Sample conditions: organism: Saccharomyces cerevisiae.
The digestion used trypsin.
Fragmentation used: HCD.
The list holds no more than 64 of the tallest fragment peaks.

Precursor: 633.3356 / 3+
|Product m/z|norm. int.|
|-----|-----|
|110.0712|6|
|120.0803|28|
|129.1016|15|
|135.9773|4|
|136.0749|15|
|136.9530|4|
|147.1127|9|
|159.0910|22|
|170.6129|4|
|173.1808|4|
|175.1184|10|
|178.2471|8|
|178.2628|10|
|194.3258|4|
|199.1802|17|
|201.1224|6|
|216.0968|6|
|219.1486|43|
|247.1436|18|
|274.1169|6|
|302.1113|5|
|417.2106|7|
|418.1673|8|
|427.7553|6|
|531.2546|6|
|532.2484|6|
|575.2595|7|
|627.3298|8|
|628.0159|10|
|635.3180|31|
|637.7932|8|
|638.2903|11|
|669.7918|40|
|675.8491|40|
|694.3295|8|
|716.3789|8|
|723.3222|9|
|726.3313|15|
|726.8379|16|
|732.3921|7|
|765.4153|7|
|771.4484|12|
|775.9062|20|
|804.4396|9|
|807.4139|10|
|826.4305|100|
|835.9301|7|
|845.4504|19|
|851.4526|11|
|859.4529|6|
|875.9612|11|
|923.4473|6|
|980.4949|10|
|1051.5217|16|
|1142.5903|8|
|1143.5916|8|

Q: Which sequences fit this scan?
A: FVTSLPHRDPIPFSER
Certainty: firm
Other possibilities: none

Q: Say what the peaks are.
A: 110.07 imm(H), 120.08 imm(F), 175.12 y1, 201.12 int. VT, 219.15 a2, 247.14 b2, 417.21 b4-H2O, 635.32 y5, 675.85 y11 2+, 716.38 int. PHRDPI, 732.39 y12 2+, 775.91 y13 2+, 826.43 y14 2+, 845.45 y7, 875.96 y15 2+